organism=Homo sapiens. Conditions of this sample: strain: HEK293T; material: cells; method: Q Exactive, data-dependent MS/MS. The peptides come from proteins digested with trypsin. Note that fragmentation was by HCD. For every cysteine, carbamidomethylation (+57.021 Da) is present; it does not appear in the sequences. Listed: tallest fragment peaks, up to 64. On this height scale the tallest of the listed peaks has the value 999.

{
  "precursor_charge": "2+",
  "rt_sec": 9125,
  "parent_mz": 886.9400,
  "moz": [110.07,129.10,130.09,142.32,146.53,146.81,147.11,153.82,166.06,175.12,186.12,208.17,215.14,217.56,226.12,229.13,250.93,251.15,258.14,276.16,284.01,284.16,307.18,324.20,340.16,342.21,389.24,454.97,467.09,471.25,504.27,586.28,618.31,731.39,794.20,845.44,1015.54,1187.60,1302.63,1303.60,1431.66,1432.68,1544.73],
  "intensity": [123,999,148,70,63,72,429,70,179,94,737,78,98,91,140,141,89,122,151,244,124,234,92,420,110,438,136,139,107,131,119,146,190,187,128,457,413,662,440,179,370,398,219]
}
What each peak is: 147.11 y1; 276.16 y2; 389.24 y3; 504.27 y4; 618.31 y5; 731.39 y6; 845.44 y7; 1015.54 y9; 1187.60 y11; 1302.63 y12; 1431.66 y13; 229.13 b2; 342.21 b3; 471.25 b4; 586.28 b5; 129.10 y1-18; 130.09 y1-17; 258.14 y2-18; 324.20 b3-18; 1432.68 y13 13C
Candidates:
1. (+43.01)-GKLEDGDGINLNDIEK [99%]
Modified residues: carbamylation on the N-terminus
Molecular formula: C73H121N21O30
Monoisotopic mass: 1771.8588 Da
Precursor mass error: +3.7 ppm
Share of listed intensity explained: 66%
Protein's organism: Homo sapiens
Observed mass: 1771.865 Da